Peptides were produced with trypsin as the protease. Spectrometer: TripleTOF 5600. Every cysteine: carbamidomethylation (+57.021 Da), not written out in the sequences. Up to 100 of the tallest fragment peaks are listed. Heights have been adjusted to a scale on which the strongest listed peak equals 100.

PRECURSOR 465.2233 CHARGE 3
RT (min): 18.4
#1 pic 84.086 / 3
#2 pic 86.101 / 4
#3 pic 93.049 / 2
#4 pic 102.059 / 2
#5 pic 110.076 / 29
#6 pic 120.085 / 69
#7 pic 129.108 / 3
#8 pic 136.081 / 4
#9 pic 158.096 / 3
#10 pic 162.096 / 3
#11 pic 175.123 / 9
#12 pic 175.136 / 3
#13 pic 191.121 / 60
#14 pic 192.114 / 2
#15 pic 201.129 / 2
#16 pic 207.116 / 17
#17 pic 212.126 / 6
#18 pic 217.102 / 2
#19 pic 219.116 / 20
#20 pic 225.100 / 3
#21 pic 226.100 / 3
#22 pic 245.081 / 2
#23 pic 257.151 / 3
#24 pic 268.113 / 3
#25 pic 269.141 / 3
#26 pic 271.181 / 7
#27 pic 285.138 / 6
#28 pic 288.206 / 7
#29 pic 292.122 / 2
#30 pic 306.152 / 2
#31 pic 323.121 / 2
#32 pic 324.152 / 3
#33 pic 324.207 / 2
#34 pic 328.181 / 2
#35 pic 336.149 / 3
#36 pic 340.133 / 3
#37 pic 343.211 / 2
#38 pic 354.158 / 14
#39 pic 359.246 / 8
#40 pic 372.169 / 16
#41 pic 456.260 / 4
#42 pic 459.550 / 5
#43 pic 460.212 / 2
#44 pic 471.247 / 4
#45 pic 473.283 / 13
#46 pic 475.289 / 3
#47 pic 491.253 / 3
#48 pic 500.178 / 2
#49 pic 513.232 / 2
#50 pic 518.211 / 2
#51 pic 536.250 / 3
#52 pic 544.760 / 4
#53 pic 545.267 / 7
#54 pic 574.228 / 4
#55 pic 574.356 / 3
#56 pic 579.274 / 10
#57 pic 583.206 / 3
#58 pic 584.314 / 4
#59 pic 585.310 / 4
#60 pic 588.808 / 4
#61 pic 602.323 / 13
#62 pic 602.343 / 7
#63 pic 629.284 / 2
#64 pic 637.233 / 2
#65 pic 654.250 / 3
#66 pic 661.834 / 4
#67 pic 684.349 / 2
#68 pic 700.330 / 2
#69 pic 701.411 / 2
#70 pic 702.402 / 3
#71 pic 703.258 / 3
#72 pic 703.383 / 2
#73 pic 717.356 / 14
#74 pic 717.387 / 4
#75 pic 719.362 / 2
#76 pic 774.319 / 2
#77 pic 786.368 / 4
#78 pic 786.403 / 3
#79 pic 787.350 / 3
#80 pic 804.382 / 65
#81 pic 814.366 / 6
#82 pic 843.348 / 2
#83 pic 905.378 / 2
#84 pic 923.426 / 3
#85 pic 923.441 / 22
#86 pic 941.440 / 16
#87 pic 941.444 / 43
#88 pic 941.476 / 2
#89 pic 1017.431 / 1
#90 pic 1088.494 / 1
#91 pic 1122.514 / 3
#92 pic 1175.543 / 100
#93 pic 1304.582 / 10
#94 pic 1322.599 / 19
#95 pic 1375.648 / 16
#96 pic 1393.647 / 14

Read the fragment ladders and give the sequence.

Taking the precursor at m/z 465.2233 with its charge of 3+, we get a neutral mass of 1392.648 Da.

y ladder from the C-terminus, baseline water + proton = 19.018:
y2 288.206: +269.188 = possibly L/I + R (order not shown)
y3 359.246: +71.040 = A
y4 473.283: +114.037 = N
y5 602.323: +129.040 = E
y6 717.356: +115.033 = D
y7 804.382: +87.026 = S
y8 941.444: +137.062 = H
y9 1088.494: +147.050 = F
y10 1175.543: +87.049 = S
y11 1322.599: +147.056 = F
Difference between MH+ and the last y ion: 71.06 = A

The steps fix AFSFHSDENA(269.188 Da), where a mass stands for residues that they leave open.

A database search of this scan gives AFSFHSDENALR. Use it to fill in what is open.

LR accounts for the 269.188 gap (calc. 269.185).
Peptide mass: 1392.642 Da (calculated).

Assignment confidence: 0.99
Fragment annotation:
m/z 288.206: y2
m/z 359.246: y3
m/z 473.283: y4
m/z 602.323: y5
m/z 717.356: y6
m/z 804.382: y7
m/z 941.444: y8
m/z 1088.494: y9
m/z 544.760: y9++
m/z 1175.543: y10
m/z 1322.599: y11
m/z 219.116: b2
m/z 518.211: b9++
m/z 271.181: y2-NH3
m/z 456.260: y4-NH3
m/z 584.314: y5-H2O
m/z 585.310: y5-NH3
m/z 700.330: y6-NH3
m/z 786.368: y7-H2O
m/z 787.350: y7-NH3
m/z 923.426: y8-H2O
m/z 536.250: y9-NH3++
m/z 579.274: y10-H2O++
m/z 1304.582: y11-H2O
m/z 774.319: b7-H2O
m/z 191.121: a2
m/z 459.550: prec-NH3+++
m/z 1393.647: prec
m/z 225.100: HS internal
m/z 354.158: SFH-H2O internal
m/z 372.169: SFH internal